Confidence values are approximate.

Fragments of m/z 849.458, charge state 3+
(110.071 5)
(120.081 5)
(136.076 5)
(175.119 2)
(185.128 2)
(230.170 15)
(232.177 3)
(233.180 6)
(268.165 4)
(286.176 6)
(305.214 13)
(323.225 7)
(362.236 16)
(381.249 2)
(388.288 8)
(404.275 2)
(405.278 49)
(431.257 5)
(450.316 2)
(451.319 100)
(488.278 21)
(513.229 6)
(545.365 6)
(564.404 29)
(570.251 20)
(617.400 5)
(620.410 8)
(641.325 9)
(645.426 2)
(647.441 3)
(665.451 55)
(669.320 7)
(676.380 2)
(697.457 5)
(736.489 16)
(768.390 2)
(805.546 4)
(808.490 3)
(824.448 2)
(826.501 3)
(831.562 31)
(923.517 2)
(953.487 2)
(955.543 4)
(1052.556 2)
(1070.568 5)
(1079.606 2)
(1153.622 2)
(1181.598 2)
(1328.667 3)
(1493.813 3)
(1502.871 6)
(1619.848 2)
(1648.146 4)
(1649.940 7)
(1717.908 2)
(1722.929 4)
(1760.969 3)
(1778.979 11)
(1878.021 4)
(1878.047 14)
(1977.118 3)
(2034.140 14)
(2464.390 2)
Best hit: [TMTpro]-GC[Trioxidation]GVVEFK[TMTpro]DEEFVK[TMTpro] (prob. 90%)
PTMs: a TMTpro tag on the N-terminus, trioxidation on C2, a TMTpro tag on K8 and a TMTpro tag on K14; Matched intensity: 44%; Observed mass: 2545.352 Da
What each peak is:
mz,ion
451.319,y1+
570.251,b3+
362.236,b1+
1878.047,y10+
2034.140,y12+
305.214,cleaved tag
1778.979,y9+
641.325,a4+
669.320,b4+
1649.940,y8+
513.229,b2+
1502.871,y7+
697.457,y3+
1070.568,y6+
120.081,F immonium
955.543,y5+
808.490,y4-H2O+
826.501,y4+
1977.118,y11+
1760.969,y9-H2O+
824.448,internal-EFK[TMTpro]D
1052.556,y6-H2O+
768.390,b5+

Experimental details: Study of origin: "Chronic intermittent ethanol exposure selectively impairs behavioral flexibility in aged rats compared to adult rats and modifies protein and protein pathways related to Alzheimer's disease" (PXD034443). The material is from Rattus norvegicus. Enzyme used for proteolysis: trypsin. What were the spectra measured on? Q Exactive HF.